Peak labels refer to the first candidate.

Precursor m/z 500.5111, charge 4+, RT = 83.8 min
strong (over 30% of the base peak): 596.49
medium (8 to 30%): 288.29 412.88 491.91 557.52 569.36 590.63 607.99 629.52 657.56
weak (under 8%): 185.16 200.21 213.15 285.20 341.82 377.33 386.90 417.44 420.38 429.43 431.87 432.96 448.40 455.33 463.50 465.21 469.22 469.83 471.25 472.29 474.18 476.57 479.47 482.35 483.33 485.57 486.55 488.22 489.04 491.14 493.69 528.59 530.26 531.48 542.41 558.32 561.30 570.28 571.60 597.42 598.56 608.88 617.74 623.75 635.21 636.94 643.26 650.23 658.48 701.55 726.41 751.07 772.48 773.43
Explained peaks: y7^2 = 412.88 | y15^3 = 596.49 | y16^3 = 629.52 | b2 = 213.15 | a2 = 185.16 | y4 or y10^2 = 569.36 | y15-H2O^3 or y15-NH3^3 = 590.63
Interpretation: IVDKNYEEAIAALQHER (prob. 99%)
Mods: none
Calculated mass: 1998.0171 Da
Explained intensity: 42%
Bond coverage: 3 of 16
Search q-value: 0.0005
Measured neutral mass: 1998.015 Da

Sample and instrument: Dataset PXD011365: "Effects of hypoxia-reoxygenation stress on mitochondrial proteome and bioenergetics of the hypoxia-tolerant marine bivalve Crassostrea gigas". Derived from Magallana gigas. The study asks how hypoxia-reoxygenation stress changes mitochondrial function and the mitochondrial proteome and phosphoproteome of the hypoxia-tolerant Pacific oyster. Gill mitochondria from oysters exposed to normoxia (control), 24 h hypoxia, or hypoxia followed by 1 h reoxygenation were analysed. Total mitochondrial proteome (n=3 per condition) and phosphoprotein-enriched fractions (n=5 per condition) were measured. Experimental condition: material: gill mitochondria; extract: phosphoprotein-enriched mitochondrial proteins. The proteins had been digested by trypsin. The peptide ions were fragmented by CID. Fragment tolerance: 0.5 m/z.